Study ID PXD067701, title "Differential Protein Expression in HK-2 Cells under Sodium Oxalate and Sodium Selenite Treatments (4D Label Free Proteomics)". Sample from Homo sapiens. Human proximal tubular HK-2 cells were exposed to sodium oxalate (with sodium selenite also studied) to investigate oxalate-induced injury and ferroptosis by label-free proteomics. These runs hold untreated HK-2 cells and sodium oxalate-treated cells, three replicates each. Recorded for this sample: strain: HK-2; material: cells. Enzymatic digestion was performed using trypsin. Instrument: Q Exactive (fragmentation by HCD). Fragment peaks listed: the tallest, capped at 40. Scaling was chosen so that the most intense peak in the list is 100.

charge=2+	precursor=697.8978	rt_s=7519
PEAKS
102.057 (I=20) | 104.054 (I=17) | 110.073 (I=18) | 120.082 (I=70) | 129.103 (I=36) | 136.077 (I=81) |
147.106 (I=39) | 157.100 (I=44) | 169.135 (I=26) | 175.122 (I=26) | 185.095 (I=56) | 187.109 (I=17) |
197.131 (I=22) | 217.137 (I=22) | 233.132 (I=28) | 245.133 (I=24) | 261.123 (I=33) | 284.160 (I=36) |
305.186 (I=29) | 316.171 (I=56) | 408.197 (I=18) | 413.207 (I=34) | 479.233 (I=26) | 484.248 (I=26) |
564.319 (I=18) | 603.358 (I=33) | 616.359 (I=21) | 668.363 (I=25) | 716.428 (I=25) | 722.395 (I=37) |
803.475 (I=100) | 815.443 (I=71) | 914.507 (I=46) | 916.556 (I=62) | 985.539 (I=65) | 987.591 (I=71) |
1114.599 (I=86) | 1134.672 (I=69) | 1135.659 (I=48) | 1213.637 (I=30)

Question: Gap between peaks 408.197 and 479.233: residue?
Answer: Taking the difference yields 71.036, in agreement with alanine (A), residue mass 71.037.

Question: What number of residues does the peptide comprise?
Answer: The peptide has 12 residues.

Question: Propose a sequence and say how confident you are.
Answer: YPFAISLIESVR - confident

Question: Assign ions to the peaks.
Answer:
ion	m/z
imm. E	102.057
imm. F	120.082
imm. Y	136.077
y1	175.122
a2	233.132
b2	261.123
int PFA	316.171
b3	408.197
b4	479.233
y5	603.358
y11++	616.359
y6	716.428
y7	803.475
y8	916.556
y9	987.591
y10	1134.672

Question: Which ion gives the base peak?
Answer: The peak at m/z 803.475 belongs to y7, i.e. the last 7 residues (SLIESVR), charge 1+.

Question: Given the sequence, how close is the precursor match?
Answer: Referenced to the computed m/z of 697.8876, the error is +14.7 ppm.